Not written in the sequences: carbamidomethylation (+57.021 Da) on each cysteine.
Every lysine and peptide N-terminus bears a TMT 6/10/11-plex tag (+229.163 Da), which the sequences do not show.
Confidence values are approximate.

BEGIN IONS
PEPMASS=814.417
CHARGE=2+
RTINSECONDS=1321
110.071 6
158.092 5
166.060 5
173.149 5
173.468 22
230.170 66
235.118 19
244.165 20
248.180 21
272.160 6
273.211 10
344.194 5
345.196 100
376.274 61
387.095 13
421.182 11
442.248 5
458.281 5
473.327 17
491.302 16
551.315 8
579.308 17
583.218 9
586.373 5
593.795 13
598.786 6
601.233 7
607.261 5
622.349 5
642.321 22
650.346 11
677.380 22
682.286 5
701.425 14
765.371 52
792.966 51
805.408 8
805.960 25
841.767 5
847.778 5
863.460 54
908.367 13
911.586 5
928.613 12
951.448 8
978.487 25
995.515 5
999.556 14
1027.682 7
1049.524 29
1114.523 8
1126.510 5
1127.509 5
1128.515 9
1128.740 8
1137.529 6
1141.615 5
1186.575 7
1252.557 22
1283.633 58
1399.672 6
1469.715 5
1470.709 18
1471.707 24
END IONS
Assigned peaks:
376.27,y1+
491.30,y2+
677.38,y3+
863.46,y4+
978.49,y5+
1049.52,y6+
1186.58,y7+
593.80,y7++
1283.63,y8+
642.32,y8++
345.20,b1+
442.25,b2+
579.31,b3+
650.35,b4+
765.37,b5+
951.45,b6+
1137.53,b7+
1252.56,b8+
551.32,a3+
622.35,a4+
805.41,prec-H2O++
235.12,internal PH
421.18,internal PHAD
607.26,internal PHADW
110.07,H immonium
230.17,intact tag
Possible sequences: {"DPHADWWDK": "99%"}
Elemental formula: C70[13C]8H108N16[15N]2O20 | Monoisotopic mass: 1626.8196 Da | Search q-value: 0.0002 | Source protein: NADH dehydrogenase (Ubiquinone)-like protein (CTHT_0000410, G0RXU4) | Location: 79-87 | Taxon: Chaetomium thermophilum | Precursor neutral mass: 1626.819 Da

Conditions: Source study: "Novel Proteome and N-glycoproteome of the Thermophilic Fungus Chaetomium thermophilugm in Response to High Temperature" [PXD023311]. The analysed material came from Thermochaetoides thermophila. Sample conditions: strain: CGMCC 3.17990; material: mycelium; medium: CCM medium; time: 3 days growth; temperature: 30, 50 and 55 °C mixed in one TMT set; fraction: 10. Protein cleavage by trypsin. The peptide ions were fragmented by HCD; the mass spectrometer was Q Exactive Plus.